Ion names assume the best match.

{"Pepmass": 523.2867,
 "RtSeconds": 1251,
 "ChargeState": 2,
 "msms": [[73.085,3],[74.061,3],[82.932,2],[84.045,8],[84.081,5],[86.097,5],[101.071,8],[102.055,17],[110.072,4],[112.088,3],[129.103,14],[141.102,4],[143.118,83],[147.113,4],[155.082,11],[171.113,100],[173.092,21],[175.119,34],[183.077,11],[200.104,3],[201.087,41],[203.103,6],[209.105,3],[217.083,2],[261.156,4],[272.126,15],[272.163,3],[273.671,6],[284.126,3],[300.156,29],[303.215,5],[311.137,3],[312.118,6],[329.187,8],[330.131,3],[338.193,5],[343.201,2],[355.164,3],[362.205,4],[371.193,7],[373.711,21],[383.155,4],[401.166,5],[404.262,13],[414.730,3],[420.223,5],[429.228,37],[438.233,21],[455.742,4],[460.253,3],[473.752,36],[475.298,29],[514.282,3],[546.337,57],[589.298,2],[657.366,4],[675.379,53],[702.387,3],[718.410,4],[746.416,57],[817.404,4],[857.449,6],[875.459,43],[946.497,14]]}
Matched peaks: 171.113 (b2) | 143.118 (a2) | 546.337 (y5) | 746.416 (y7) | 675.379 (y6) | 875.459 (y8) | 201.087 (int(AE)) | 429.228 (y8-H2O^2) | 473.752 (y9^2) | 175.119 (y1) | 475.298 (y4) | 300.156 (b3) | 173.092 (int(AT)) | 438.233 (y8^2) | 373.711 (y7^2) | 102.055 (Imm-E) | 272.126 (int(AEA)) | 946.497 (y9) | 404.262 (y3) | 183.077 (int(AE-H2O)) | 155.082 (int(AT-H2O)) | 84.045 (Imm-E-H2O) | 329.187 (y6-H2O^2) | 371.193 (b4) | 312.118 (int(EAE-H2O)) | 273.671 (y5^2) | 857.449 (y8-H2O) | 84.081 (Imm-K-NH3) | 303.215 (y2) | 338.193 (y6^2) | 401.166 (int(AEAE)) | 657.366 (y6-H2O) | 272.163 (a3) | 514.282 (prec-H2O^2) | 330.131 (int(EAE)) | 112.088 (Imm-R-NH3) | 74.061 (Imm-T)
Proposed peptides:
1. VAEAEAATKR: almost certain
Formula: C43H76N14O16
Calculated mass: 1044.5564 Da
Explained intensity: 88%
Backbone bonds with an ion: 9 of 9
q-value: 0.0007
Source protein: Large ribosomal subunit protein bL17 (rplQ, A0ABY6IA28)
Protein positions: 126-135
Observed mass: 1044.559 Da
Peptide ends: one end was not made by the enzyme
Order not fixed by the main ion series: none

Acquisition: organism=Streptomyces peucetius subsp. caesius. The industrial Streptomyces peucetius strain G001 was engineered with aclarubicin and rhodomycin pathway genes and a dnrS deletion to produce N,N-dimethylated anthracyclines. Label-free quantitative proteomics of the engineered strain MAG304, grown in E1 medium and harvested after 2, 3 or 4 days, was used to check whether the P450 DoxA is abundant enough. The digestion used trypsin. Which instrument and fragmentation? Q Exactive HF and HCD.